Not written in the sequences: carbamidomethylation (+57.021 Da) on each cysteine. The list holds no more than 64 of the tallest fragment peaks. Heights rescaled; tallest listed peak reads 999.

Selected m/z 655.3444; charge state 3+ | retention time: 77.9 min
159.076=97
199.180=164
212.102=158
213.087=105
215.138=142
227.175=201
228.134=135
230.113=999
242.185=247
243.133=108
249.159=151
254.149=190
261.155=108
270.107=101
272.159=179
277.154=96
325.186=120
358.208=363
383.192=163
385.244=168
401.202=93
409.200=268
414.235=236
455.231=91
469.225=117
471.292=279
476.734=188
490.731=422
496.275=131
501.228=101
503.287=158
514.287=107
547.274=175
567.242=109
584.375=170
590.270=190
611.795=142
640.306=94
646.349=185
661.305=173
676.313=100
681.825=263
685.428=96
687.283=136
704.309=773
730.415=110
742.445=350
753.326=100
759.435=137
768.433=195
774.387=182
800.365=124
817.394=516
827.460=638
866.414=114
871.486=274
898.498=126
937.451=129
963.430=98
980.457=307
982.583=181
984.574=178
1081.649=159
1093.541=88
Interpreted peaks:
- int GT, 159.076
- int LL-CO, 199.180
- y2-H2O, 212.102
- y2-NH3, 213.087
- int TL, 215.138
- int LL, 227.175
- b2, 228.134
- y2, 230.113
- int LK, 242.185
- int LE, 243.133
- int IY-CO, 249.159
- int GTL-H2O, 254.149
- int GTL, 272.159
- int IY, 277.154
- y3, 358.208
- int GTLL, 385.244
- int LEGT, 401.202
- b7^2, 409.200
- y4, 471.292
- b8^2, 490.731
- b9^2, 547.274
- y5, 584.375
- b10^2, 611.795
- b11^2, 640.306
- a6, 676.313
- b12-H2O^2, 681.825
- y6, 685.428
- b6, 704.309
- y7, 742.445
- b7, 817.394
- y8, 871.486
- b8, 980.457
- y9, 984.574
- b9, 1093.541
Rank 1: (carb)-ALSDHHIYLEGTLLKPN [99%]
Modifications: carbamylation on the N-terminus; Elemental formula: C88H138N24O27; Mass error: -2.5 ppm; Share of listed intensity explained: 63%; Backbone bonds with an ion: 11 of 16; From protein: Fructose-bisphosphate aldolase A (ALDOA, P04075); Protein positions: 216-232; Species: Homo sapiens; Neutral mass: 1963.011 Da

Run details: The sample was prepared from Homo sapiens. Sample conditions: strain: NB4; material: cells; medium: RPMI-1640; method: label-free nanoLC-MS/MS, Q Exactive, Top10 HCD. Fragmentation: HCD.